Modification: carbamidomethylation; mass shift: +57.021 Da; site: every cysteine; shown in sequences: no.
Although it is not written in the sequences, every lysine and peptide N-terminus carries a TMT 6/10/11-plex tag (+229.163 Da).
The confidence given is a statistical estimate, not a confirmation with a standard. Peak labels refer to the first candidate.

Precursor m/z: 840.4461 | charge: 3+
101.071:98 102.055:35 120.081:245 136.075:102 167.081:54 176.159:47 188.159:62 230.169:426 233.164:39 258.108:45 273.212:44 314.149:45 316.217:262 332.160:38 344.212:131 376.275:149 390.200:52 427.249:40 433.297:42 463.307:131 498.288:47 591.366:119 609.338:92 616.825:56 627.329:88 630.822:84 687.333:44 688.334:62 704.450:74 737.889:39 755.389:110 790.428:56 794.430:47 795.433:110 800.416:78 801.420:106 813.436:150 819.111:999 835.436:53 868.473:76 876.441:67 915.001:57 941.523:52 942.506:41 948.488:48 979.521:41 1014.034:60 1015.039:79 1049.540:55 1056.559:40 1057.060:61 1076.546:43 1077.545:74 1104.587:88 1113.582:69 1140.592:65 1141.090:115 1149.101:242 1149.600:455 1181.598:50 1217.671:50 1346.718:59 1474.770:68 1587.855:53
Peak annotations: nothing assigned
Shortlist: no reliable match
Measured neutral mass: 2518.316 Da

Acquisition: Biological source: Homo sapiens. Cells lysed in RapiGest/HEPES, reduced (DTT), alkylated (iodoacetamide), two-step trypsin digestion, iST desalting, TMT-10plex labelling, high-pH reversed-phase fractionation; nanoLC C18 on Q Exactive Plus, DDA top-10. Conditions of this sample: strain: A549; material: cells; time: 3 days after transfection; medium: DMEM with 10% fetal calf serum; mixed conditions: siControl and siKMT9alpha knock-down, 4 replicates each. The proteins were cleaved with trypsin. These are HCD spectra.